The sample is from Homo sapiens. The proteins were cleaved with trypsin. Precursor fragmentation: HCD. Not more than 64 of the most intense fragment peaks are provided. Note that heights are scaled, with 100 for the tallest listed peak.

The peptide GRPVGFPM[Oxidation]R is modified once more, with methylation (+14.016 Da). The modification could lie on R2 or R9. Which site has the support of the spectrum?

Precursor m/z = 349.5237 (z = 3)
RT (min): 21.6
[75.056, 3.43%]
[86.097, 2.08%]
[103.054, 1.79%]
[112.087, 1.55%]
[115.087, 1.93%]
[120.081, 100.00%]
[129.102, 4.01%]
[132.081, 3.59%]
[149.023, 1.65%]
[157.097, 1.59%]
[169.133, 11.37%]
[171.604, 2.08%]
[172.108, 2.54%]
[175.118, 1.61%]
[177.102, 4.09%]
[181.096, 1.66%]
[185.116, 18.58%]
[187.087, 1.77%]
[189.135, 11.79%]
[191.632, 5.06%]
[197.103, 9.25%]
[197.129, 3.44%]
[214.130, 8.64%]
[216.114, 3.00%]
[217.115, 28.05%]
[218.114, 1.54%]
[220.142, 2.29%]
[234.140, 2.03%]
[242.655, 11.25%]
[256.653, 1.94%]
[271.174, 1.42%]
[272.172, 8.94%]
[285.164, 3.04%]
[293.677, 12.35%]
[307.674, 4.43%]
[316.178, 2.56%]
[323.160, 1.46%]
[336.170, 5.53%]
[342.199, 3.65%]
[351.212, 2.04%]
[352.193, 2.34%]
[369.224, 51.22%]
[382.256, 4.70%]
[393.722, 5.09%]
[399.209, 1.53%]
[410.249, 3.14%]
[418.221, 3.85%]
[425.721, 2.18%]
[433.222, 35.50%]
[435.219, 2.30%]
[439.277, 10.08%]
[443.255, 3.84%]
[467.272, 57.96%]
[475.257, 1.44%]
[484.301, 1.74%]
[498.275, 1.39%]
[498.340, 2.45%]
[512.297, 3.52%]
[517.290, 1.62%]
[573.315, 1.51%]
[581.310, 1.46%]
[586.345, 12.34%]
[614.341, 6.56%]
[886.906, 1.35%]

R9 is the site: GRPVGFPM[Oxidation]R[Methyl]. Looking at y3^2 at 217.115, y3 at 433.222 and b5 at 467.272, the match is with R9, not with R2.

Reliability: very high, 99%
Peak labels: 112.087 (imm. R-NH3) | 120.081 (imm. F) | 129.102 (internal VG-CO) | 157.097 (internal VG) | 169.133 (internal PV-CO) | 172.108 (y1-NH3) | 185.116 (y3-CH4SO^2) | 189.135 (y1) | 197.103 (b2-NH3) | 197.129 (internal PV) | 214.130 (b2) | 217.115 (y3^2) | 234.140 (b5^2) | 272.172 (y2-CH4SO) | 307.674 (b6^2) | 336.170 (y2) | 369.224 (y3-CH4SO) | 382.256 (a4) | 410.249 (b4) | 433.222 (y3) | 439.277 (a5) | 467.272 (b5) | 498.275 (internal PVGFP) | 573.315 (y5-CH4SO) | 586.345 (a6) | 614.341 (b6)